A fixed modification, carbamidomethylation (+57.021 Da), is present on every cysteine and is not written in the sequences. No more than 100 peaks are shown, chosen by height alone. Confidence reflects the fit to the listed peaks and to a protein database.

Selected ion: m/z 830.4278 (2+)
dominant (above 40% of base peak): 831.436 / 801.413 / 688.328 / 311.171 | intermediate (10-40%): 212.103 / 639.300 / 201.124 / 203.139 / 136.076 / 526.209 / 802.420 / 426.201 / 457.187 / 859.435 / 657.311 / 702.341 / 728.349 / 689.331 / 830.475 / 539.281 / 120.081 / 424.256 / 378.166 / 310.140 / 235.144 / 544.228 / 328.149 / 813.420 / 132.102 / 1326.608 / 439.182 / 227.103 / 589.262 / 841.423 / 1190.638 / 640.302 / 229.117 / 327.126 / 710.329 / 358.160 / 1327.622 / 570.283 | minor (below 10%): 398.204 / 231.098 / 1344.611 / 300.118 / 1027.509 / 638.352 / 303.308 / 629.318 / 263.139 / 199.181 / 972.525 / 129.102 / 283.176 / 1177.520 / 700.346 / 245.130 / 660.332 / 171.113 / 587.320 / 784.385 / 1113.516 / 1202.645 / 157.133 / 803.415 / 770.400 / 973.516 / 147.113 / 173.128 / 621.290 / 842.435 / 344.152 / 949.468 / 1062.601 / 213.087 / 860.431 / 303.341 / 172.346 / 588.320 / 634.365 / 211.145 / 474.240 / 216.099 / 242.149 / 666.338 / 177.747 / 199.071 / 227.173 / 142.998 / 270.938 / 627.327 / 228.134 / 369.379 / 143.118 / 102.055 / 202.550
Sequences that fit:
1. YVDPNVLPETESLAL - high
Molecular formula: C75H118N16O26
Calculated mass: 1658.8403 Da
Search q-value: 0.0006
Precursor neutral mass: 1658.841 Da
Residues the ladder does not order: Y1-V2, P4-N5, P8-E9, T10-L13
What each peak is: Imm-E 102.055, y1 132.102, Imm-Y 136.076, y2 203.139, a2 235.144, b2-H2O 245.130, b2 263.139, int(PET-H2O) 310.140, int(PNV) 311.171, int(PET) 328.149, b3 378.166, int(PNVL) 424.256, int(VDPN) 426.201, int(PETES) 544.228, b5 589.262, int(PETESL) 657.311, a6 660.332, b6 688.328, b6 isotope 689.331, b7-NH3 784.385, b7 801.413, b7 isotope 802.420, y8-H2O 841.423, y8 859.435, y8 isotope 860.431, y9 972.525, b9 1027.509

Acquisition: For digestion, trypsin was used. Method used for fragmentation: HCD.